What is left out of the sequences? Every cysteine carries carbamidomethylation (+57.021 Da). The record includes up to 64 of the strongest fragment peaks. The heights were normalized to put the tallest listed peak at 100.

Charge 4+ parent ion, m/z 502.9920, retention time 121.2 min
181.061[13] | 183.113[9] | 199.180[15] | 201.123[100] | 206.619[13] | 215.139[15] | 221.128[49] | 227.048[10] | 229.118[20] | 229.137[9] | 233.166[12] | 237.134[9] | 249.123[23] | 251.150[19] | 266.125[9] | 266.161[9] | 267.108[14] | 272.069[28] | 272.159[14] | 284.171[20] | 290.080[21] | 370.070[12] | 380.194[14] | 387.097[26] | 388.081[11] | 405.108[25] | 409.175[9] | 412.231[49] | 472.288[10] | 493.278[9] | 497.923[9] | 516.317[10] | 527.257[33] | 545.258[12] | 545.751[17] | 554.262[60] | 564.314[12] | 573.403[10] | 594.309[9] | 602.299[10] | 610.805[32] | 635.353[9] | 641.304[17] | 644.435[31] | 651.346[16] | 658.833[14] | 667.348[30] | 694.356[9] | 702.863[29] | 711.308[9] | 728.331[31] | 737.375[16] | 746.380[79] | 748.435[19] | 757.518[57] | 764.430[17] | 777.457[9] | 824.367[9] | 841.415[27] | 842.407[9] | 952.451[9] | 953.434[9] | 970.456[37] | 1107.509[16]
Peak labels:
ion	m/z
y2	284.17
y4	412.23
y4++	206.62
y5	527.26
y6	641.30
y7	728.33
y8	841.42
y9	970.46
y10	1107.51
y10++	554.26
y11++	610.81
y12++	667.35
y13++	702.86
y14++	746.38
y14+++	497.92
b2	290.08
b3	405.11
y2-H2O	266.16
y7-NH3	711.31
y9-H2O	952.45
y9-NH3	953.43
y10-H2O++	545.26
y10-NH3++	545.75
y12-NH3++	658.83
y13-NH3++	694.36
y14-H2O++	737.38
b2-H2O	272.07
b3-H2O	387.10
b3-NH3	388.08
int(LS-H2O)	183.11
int(LS)	201.12
int(DL)	229.12
int(LH)	251.15
int(GAH)	266.13
int(HE)	267.11
int(LSA)	272.16
int(LHE)	380.19
int(LLHE)	493.28
Call: CQ(+0.98)DLSALLHELSNDGAHK
Match probability: 0.99
Alternative assignments: none in contention
Modifications: deamidation on Q2 | Calculated mass: 2007.9320 Da | Mass error: +3.4 ppm | Share of listed intensity explained: 69% | Protein: BTB/POZ domain-containing protein KCTD20 (KCTD20, Q7Z5Y7) | Protein's organism: Homo sapiens | Neutral mass: 2007.939 Da | Order not shown by the fragments: C1-Q2, G15-A16, H17-K18

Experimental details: Sample source (organism): Homo sapiens. Sample details: run type: fraction series; material: cell lysate tryptic digest; method: 2D SCX-RP UHPLC-MS/MS, long gradients; fraction: SCX 50 mM salt step. Protease used: trypsin. Acquired with HCD fragmentation.